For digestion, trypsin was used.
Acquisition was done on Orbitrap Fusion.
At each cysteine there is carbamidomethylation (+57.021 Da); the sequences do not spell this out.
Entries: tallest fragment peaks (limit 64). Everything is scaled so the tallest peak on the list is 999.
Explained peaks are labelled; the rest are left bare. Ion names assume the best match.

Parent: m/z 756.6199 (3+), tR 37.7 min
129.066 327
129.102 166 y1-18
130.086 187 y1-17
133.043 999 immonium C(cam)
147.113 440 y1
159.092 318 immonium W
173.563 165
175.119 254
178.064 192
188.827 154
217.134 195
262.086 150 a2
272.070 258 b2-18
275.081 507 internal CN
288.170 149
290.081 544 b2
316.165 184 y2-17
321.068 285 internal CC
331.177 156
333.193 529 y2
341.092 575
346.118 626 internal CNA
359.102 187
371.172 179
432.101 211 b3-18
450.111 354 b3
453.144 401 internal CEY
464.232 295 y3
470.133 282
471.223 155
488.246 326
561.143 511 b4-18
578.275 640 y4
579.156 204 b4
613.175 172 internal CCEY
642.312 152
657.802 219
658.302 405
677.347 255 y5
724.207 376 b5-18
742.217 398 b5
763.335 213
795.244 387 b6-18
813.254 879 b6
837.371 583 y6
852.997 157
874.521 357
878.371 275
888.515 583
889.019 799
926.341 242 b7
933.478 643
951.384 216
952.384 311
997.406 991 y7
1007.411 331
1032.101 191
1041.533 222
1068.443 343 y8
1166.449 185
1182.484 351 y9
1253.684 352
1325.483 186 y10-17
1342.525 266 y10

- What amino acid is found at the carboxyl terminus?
  Lysine, symbol K.

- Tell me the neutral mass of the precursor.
  2266.838 Da [(m/z − 1.00728) × 3].

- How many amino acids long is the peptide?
  Its length is 17 residues.

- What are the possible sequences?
  1) ECCEYAICNACCVNMWK | 99%

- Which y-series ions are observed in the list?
  y1, y2, y3, y4, y5, y6, y7, y8, y9 and y10.

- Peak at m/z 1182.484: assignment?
  Assignment for m/z 1182.484: y9, i.e. the last 9 residues (NACCVNMWK), charge 1+.